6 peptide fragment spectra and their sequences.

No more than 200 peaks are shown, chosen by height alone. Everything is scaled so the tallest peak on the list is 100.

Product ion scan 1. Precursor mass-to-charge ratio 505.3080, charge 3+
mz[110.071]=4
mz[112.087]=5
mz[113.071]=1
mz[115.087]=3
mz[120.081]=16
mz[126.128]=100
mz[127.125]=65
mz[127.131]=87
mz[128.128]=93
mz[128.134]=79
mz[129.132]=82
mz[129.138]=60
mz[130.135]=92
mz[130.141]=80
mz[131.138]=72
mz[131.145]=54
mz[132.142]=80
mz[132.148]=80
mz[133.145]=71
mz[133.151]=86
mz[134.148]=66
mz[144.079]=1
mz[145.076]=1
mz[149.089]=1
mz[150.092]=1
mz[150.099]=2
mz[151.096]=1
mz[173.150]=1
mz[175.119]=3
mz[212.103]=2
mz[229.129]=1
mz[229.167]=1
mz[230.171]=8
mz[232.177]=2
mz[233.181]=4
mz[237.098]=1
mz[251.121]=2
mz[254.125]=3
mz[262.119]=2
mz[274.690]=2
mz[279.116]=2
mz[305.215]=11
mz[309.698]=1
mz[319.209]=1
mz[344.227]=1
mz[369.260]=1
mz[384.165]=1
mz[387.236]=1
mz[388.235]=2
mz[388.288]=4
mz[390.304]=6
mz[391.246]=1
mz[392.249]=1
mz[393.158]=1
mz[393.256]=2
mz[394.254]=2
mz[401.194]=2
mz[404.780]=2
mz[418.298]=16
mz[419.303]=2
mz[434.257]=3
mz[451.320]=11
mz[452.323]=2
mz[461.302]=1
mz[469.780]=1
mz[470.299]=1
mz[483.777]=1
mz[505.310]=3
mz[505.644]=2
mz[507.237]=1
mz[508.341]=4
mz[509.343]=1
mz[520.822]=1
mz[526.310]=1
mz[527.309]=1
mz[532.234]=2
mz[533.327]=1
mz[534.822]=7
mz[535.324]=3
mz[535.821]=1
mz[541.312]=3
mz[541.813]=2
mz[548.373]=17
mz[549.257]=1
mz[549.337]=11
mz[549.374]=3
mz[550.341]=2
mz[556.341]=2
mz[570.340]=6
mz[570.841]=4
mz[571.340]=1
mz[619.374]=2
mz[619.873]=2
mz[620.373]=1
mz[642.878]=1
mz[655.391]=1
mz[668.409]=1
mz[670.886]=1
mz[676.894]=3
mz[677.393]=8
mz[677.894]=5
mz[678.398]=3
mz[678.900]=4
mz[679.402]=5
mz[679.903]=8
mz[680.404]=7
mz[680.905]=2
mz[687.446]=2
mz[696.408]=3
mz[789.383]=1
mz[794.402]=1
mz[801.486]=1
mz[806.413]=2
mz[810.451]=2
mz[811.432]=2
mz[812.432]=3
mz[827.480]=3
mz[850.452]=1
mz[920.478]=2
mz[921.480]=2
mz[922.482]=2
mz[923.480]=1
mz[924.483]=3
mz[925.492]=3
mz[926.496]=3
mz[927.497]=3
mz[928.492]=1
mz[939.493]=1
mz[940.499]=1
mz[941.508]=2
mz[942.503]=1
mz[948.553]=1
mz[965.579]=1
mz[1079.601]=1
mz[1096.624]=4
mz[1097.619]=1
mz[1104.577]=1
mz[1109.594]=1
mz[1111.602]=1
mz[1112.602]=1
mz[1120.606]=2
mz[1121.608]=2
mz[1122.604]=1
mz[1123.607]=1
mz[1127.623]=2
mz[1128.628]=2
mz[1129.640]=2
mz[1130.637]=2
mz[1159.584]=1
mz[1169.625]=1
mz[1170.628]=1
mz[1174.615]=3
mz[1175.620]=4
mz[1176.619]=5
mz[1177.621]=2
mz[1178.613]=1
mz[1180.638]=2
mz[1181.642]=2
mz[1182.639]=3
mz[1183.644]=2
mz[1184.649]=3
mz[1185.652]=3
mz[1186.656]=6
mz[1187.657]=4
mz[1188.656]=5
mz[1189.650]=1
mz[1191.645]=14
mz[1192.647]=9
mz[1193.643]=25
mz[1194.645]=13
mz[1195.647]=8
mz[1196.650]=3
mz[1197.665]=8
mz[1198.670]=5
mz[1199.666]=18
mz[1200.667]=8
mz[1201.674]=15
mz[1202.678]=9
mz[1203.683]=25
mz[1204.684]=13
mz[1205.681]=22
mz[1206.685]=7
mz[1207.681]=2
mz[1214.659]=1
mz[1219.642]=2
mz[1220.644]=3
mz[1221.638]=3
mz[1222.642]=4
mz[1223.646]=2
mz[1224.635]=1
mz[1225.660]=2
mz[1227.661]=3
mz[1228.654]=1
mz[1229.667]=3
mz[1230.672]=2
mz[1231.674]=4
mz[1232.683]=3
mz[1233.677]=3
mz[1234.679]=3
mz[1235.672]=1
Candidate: (tmtpro)-IMFNRPK(tmtpro), 99%
Modified residues: a TMTpro tag on the N-terminus and a TMTpro tag on K7; Source protein: Enoyl-CoA delta isomerase 2 (ECI2, O75521); Position in protein: 153-159; Protein's organism: Homo sapiens; Observed mass: 1512.902 Da; Stretches of unproven order: none
Peak identities:
112.09  R-NH3 immonium
120.08  F immonium
126.13  reporter
127.13  reporter
127.13  reporter
128.13  reporter
128.13  reporter
129.13  reporter
129.14  reporter
130.14  reporter
130.14  reporter
131.14  reporter
131.15  reporter
132.14  reporter
132.15  reporter
133.15  reporter
133.15  reporter
134.15  reporter
274.69  y2++
305.22  cleaved tag
344.23  y3-NH3++
390.30  a1
393.16  internal MFN
418.30  b1
419.30  b1 13C
451.32  y1
452.32  y1 13C
483.78  b5++
505.31  precursor+++
505.64  precursor+++ 13C
548.37  y2
549.26  internal MFNR
549.34  b2
549.37  y2 13C
550.34  b2 13C
668.41  a3
687.45  y3-NH3
696.41  b3
801.49  y4-NH3
810.45  b4
965.58  y5
1079.60  y6-NH3
1096.62  y6
1097.62  y6 13C

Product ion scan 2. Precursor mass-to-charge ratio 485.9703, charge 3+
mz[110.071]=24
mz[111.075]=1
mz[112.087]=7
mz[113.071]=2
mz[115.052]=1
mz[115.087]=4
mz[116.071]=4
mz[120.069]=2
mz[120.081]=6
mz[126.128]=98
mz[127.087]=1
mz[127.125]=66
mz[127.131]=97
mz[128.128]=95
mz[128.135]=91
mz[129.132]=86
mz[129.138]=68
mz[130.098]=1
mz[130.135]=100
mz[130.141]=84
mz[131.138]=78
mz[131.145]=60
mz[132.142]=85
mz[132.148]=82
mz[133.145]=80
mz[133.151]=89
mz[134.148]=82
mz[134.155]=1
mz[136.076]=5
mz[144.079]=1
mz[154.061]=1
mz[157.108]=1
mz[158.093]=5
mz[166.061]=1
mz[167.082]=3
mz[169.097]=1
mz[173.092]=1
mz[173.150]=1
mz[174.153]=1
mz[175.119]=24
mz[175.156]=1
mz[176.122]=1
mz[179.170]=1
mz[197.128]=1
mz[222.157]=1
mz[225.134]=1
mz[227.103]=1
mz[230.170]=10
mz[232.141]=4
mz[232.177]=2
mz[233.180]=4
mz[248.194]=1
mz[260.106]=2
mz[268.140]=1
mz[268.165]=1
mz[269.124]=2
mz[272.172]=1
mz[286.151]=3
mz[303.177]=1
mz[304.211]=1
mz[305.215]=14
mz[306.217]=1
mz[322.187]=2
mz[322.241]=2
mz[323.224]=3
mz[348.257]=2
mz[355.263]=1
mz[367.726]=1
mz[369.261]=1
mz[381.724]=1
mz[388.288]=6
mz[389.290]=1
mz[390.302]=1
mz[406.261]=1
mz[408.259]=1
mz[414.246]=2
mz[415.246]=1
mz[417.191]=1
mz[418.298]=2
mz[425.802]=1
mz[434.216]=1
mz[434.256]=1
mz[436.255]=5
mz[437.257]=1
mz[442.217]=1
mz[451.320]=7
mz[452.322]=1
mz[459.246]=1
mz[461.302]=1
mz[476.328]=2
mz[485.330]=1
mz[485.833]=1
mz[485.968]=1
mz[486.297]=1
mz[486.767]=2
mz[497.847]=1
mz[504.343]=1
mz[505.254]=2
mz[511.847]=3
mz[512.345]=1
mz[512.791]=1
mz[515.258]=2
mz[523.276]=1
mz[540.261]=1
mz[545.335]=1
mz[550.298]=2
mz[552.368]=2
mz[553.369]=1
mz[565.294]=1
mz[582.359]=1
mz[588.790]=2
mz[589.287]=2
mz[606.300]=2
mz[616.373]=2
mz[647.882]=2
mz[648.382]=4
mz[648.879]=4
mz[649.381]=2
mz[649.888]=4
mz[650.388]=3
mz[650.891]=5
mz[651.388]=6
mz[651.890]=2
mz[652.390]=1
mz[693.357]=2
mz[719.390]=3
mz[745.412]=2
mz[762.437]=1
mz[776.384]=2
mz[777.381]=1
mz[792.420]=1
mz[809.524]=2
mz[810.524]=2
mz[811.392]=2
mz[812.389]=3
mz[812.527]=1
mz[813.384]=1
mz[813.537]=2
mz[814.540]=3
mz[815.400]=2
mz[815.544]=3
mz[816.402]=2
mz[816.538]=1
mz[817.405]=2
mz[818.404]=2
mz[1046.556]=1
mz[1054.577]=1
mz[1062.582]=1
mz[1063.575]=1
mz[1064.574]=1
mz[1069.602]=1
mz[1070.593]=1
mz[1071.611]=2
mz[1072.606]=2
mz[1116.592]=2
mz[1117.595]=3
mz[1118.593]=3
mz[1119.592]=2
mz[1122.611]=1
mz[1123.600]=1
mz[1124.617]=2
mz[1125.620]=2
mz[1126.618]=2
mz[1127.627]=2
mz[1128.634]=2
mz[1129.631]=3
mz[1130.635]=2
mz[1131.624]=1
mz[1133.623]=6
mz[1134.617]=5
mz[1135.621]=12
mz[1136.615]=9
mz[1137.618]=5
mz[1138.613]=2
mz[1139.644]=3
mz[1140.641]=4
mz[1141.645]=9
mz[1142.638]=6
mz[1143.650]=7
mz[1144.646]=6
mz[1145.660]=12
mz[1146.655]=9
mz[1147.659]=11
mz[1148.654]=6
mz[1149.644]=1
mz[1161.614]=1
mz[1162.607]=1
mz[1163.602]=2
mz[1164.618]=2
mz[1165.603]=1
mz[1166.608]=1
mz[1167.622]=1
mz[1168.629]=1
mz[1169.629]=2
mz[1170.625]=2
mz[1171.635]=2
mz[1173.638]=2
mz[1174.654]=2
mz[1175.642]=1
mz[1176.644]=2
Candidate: (tmtpro)-K(tmtpro)LTAMQR, 90%
Modified residues: a TMTpro tag on the N-terminus and a TMTpro tag on K1; Source protein: Calcium uptake protein 1, mitochondrial (MICU1, Q9BPX6); Position in protein: 341-347; Protein's organism: Homo sapiens; Observed mass: 1454.889 Da; Stretches of unproven order: none
Peak identities:
112.09  R-NH3 immonium
126.13  reporter
127.13  reporter
127.13  reporter
128.13  reporter
128.14  reporter
129.13  reporter
129.14  reporter
130.14  reporter
130.14  reporter
131.14  reporter
131.15  reporter
132.14  reporter
132.15  reporter
133.15  reporter
133.15  reporter
134.15  reporter
134.16  reporter
157.11  y1-H2O
158.09  y1-NH3
175.12  y1
176.12  y1 13C
286.15  y2-NH3
303.18  y2
305.22  cleaved tag
306.22  cleaved tag 13C
369.26  b1++
417.19  y3-NH3
425.80  b2++
434.22  y3
476.33  b3++
485.97  precursor+++
505.25  y4
511.85  b4++
512.35  b4++ 13C
606.30  y5
719.39  y6

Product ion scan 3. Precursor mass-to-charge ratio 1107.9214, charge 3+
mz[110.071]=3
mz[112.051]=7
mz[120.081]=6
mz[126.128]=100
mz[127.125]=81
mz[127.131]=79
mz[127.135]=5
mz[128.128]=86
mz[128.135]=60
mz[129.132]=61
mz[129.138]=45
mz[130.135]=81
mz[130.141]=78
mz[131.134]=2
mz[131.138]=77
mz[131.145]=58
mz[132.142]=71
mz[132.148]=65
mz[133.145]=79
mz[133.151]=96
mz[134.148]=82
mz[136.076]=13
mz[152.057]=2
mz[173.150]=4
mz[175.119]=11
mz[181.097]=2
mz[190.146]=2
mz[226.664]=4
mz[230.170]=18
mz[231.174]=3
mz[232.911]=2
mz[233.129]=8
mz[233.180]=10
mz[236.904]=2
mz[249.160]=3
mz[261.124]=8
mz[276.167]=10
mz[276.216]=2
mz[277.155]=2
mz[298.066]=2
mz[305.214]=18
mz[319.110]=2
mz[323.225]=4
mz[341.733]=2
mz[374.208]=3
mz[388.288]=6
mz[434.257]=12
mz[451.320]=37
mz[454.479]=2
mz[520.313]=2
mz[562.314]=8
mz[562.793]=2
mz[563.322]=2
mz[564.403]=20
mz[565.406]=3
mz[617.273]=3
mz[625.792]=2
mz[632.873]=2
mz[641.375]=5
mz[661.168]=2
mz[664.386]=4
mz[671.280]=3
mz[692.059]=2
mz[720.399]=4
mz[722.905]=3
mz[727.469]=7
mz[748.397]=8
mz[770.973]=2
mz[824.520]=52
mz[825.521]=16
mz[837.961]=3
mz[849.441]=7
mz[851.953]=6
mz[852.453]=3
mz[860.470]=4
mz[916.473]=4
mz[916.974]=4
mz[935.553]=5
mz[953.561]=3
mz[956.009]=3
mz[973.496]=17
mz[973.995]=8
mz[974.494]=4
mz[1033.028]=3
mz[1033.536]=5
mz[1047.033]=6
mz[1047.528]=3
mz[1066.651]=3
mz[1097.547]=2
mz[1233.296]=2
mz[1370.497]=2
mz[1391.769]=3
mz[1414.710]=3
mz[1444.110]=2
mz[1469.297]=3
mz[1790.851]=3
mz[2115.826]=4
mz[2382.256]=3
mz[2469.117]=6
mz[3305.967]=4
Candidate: (tmtpro)-EQWTK(tmtpro)YEEENFYLEPYLK(tmtpro), 99%
Modified residues: a TMTpro tag on the N-terminus, a TMTpro tag on K5 and a TMTpro tag on K18; Source protein: Cytochrome b-c1 complex subunit 7 (UQCRB, P14927); Position in protein: 79-96; Protein's organism: Homo sapiens; Observed mass: 3320.742 Da; Stretches of unproven order: none
Peak identities:
120.08  F immonium
126.13  reporter
127.13  reporter
127.13  reporter
127.14  reporter
128.13  reporter
128.14  reporter
129.13  reporter
129.14  reporter
130.14  reporter
130.14  reporter
131.13  reporter
131.14  reporter
131.15  reporter
132.14  reporter
132.15  reporter
133.15  reporter
133.15  reporter
134.15  reporter
136.08  Y immonium
233.13  internal PY-CO
249.16  internal YL-CO
261.12  internal PY
277.16  internal YL
305.21  cleaved tag
374.21  internal PYL
434.26  b1
451.32  y1
562.31  b2
563.32  b2 13C
564.40  y2
565.41  y2 13C
641.38  b5++
720.40  a3
722.91  b6++
727.47  y3
748.40  b3
824.52  y4
825.52  y4 13C
849.44  b4
851.95  b8++
852.45  b8++ 13C
916.47  b9++
916.97  b9++ 13C
935.55  y5-H2O
953.56  y5
973.50  b10++
974.00  b10++ 13C
974.49  b10++ 13C2
1047.03  b11++
1047.53  b11++ 13C
1066.65  y6

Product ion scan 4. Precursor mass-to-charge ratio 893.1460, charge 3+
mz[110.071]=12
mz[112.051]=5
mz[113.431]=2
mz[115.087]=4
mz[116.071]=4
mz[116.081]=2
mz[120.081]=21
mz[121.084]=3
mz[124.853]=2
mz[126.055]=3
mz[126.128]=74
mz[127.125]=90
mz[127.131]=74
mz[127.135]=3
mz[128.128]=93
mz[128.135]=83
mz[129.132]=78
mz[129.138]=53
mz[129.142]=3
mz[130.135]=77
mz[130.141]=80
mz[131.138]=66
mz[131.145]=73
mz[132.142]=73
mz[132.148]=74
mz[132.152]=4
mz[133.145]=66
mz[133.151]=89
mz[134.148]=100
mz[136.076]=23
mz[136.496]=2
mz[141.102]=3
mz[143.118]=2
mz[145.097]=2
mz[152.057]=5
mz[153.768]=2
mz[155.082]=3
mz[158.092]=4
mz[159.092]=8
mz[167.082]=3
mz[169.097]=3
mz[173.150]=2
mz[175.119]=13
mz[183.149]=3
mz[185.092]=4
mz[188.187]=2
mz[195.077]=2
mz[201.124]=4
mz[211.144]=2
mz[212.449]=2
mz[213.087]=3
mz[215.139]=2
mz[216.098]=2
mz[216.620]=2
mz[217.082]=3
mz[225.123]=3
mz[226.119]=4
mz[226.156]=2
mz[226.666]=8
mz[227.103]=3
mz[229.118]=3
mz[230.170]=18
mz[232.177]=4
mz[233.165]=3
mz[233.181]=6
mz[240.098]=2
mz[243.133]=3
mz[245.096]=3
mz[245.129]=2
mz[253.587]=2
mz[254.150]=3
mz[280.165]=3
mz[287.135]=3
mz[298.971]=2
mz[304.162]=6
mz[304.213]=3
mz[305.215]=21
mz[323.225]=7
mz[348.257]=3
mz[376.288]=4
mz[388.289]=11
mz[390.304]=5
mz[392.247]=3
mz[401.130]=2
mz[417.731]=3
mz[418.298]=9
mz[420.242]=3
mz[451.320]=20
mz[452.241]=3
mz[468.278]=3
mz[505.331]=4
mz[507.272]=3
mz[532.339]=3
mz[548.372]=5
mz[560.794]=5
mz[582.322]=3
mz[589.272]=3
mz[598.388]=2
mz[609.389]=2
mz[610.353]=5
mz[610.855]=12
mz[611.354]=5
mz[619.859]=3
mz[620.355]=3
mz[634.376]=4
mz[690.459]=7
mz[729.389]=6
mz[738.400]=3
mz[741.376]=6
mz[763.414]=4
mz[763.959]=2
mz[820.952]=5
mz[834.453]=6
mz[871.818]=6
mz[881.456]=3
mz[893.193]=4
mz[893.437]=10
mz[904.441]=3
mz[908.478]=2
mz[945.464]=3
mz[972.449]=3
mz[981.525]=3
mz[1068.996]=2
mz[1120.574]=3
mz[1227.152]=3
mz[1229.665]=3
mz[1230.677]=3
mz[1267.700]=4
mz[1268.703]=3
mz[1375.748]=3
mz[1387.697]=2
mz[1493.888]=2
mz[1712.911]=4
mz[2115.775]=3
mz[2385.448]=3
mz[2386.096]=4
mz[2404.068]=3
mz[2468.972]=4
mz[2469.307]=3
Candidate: (tmtpro)-LSEEASQALIEAYVDM(ox)RK(tmtpro), 90%
Modified residues: a TMTpro tag on the N-terminus, oxidation on M16 and a TMTpro tag on K18; Source protein: DNA replication licensing factor MCM4 (MCM4, P33991); Position in protein: 702-719; Protein's organism: Homo sapiens; Observed mass: 2676.416 Da; Stretches of unproven order: S6-A8, L9-M16
Peak identities:
126.13  reporter
127.13  reporter
127.13  reporter
127.14  reporter
128.13  reporter
128.14  reporter
129.13  reporter
129.14  reporter
129.14  reporter
130.14  reporter
130.14  reporter
131.14  reporter
131.15  reporter
132.14  reporter
132.15  reporter
132.15  reporter
133.15  reporter
133.15  reporter
134.15  reporter
136.08  Y immonium
304.21  y2++
305.22  cleaved tag
390.30  a1
418.30  b1
451.32  y1
505.33  b2
634.38  b3
690.46  y3-CH4SO
763.41  b4
834.45  b5
871.82  precursor-CH4SO+++
1120.57  b8
1267.70  y8-CH4SO
1268.70  y8-CH4SO 13C

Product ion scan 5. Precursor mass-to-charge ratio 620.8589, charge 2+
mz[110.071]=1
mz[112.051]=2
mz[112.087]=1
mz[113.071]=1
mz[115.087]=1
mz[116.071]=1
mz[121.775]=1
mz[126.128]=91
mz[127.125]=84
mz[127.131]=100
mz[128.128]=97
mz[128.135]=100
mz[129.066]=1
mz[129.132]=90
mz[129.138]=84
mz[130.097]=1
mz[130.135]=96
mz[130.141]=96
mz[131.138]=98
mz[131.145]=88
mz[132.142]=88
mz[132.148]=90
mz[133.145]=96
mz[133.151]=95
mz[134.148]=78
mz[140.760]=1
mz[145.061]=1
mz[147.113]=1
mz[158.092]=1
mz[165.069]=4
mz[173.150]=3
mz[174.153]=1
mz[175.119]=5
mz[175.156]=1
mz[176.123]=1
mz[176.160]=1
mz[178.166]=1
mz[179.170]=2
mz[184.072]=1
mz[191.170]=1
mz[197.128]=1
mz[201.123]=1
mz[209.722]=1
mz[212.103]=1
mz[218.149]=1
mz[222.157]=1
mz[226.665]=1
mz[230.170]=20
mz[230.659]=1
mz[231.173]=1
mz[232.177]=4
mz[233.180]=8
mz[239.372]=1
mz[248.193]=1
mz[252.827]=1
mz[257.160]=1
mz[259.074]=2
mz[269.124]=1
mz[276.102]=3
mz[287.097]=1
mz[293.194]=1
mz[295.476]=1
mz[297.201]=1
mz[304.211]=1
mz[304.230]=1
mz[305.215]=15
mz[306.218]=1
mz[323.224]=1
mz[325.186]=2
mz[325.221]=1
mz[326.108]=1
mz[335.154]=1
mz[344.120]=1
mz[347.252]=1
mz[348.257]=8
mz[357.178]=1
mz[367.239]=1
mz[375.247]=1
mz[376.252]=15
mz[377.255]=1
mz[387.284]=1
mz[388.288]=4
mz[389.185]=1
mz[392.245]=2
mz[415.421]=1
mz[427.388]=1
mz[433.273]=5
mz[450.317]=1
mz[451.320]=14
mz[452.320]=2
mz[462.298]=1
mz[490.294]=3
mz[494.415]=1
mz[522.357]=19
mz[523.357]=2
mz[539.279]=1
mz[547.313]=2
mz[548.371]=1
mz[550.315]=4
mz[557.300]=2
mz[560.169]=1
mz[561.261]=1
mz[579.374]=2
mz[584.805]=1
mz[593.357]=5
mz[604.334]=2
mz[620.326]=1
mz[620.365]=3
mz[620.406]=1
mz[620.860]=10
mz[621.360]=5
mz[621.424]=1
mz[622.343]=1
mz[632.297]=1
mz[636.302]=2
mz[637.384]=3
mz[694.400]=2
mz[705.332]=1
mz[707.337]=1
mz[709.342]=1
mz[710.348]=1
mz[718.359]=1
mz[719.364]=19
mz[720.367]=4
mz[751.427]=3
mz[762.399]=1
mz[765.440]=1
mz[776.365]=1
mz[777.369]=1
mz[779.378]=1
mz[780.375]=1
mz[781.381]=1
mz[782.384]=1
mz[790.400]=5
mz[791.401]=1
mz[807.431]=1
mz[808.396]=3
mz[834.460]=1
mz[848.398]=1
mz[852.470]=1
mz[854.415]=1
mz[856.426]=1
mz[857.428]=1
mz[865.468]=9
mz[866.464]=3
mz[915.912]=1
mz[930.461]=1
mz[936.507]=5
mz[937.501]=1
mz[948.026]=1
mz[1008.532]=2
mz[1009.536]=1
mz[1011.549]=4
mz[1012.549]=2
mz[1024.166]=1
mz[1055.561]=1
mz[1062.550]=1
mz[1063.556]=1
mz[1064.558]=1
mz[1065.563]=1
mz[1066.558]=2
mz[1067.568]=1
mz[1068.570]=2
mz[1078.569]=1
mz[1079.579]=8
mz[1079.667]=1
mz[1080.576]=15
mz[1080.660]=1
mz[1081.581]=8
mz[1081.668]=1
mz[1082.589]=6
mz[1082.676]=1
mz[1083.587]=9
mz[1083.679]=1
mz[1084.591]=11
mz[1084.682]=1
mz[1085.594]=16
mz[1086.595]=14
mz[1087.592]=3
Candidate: (tmtpro)-AGGGGDAK(tmtpro), 99%
Modified residues: a TMTpro tag on the N-terminus and a TMTpro tag on K8; Source protein: Hepatocyte nuclear factor 3-alpha (FOXA1, P55317); Position in protein: 153-160; Protein's organism: Homo sapiens; Observed mass: 1239.703 Da; Stretches of unproven order: none
Peak identities:
126.13  reporter
127.13  reporter
127.13  reporter
128.13  reporter
128.14  reporter
129.13  reporter
129.14  reporter
130.14  reporter
130.14  reporter
131.14  reporter
131.15  reporter
132.14  reporter
132.15  reporter
133.15  reporter
133.15  reporter
134.15  reporter
287.10  internal GGGD
305.22  cleaved tag
306.22  cleaved tag 13C
348.26  a1
376.25  b1
377.26  b1 13C
433.27  b2
451.32  y1
452.32  y1 13C
462.30  a3
490.29  b3
522.36  y2
523.36  y2 13C
547.31  b4
604.33  b5
620.86  precursor++
621.36  precursor++ 13C
637.38  y3
694.40  y4
719.36  b6
720.37  b6 13C
751.43  y5
790.40  b7
791.40  b7 13C
865.47  y7
866.46  y7 13C

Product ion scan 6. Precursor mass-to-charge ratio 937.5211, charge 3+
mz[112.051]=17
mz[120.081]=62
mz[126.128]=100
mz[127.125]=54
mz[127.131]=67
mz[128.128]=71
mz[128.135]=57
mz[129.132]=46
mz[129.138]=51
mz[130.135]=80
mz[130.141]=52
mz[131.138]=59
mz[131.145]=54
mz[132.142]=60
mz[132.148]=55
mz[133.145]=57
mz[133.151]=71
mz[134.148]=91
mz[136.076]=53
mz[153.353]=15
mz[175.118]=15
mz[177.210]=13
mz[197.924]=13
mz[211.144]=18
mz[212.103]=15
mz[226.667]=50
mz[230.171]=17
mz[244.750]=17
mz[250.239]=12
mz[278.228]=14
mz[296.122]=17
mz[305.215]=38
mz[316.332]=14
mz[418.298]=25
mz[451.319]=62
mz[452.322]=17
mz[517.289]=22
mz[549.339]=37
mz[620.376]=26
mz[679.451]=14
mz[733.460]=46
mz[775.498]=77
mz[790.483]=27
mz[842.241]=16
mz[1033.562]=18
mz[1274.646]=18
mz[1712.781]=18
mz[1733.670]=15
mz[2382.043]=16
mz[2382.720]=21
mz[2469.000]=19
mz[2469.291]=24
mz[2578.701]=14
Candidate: (tmtpro)-IMALGNEDGSIEIFQIPNLK(tmtpro), 90%
Modified residues: a TMTpro tag on the N-terminus and a TMTpro tag on K20; Source protein: Gem-associated protein 5 (GEMIN5, Q8TEQ6); Position in protein: 550-569; Protein's organism: Homo sapiens; Observed mass: 2809.541 Da; Stretches of unproven order: N6-E7, D8-I16, P17-L19
Peak identities:
120.08  F immonium
126.13  reporter
127.13  reporter
127.13  reporter
128.13  reporter
128.14  reporter
129.13  reporter
129.14  reporter
130.14  reporter
130.14  reporter
131.14  reporter
131.15  reporter
132.14  reporter
132.15  reporter
133.15  reporter
133.15  reporter
134.15  reporter
211.14  internal IP
212.10  internal PN
305.22  cleaved tag
418.30  b1
451.32  y1
452.32  y1 13C
549.34  b2
620.38  b3
733.46  b4
775.50  y4
790.48  b5
1033.56  b7
1274.65  b10-H2O

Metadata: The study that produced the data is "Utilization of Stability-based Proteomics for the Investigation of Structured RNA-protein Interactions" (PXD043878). Taxon: Homo sapiens. LNCaP nuclear lysates treated with RNA ligands; SPROX, TPP or triple helix pulldown; iFASP digestion, TMT 16-plex labelling, offline C18 cleanup; LC-MS/MS on Orbitrap Exploris 480. Sample conditions: strain: LNCaP; material: nuclear lysate. The sample was digested using trypsin. Setup: Orbitrap Exploris 480, HCD.